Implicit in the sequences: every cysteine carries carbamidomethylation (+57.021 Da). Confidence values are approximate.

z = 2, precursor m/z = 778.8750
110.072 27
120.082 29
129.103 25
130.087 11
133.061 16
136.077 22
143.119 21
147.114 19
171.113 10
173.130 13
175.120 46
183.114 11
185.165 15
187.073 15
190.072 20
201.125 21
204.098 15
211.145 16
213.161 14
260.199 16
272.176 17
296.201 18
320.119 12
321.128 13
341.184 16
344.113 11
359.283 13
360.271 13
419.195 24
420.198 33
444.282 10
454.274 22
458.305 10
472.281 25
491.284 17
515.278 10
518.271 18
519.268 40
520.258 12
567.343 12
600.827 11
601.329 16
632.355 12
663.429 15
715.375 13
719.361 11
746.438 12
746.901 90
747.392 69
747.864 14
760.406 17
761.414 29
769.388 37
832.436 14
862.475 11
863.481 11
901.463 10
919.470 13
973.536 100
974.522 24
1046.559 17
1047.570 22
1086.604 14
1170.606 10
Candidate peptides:
1) VTIAQGYDALSSM(ox)AN - possible, 55%
Peak assignments: 133.061 [y1]; 136.077 [Imm-Y]; 173.130 [a2]; 183.114 [b2-H2O]; 187.073 [y2-NH3]; 201.125 [b2]; 204.098 [y2]; 296.201 [b3-H2O]; 715.375 [b7-H2O]; 919.470 [b9]

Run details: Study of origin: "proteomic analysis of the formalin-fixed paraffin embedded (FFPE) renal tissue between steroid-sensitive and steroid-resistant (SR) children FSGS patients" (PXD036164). The sample was prepared from Homo sapiens. Protease for the digest: trypsin. Run on Q Exactive HF, fragmented with HCD.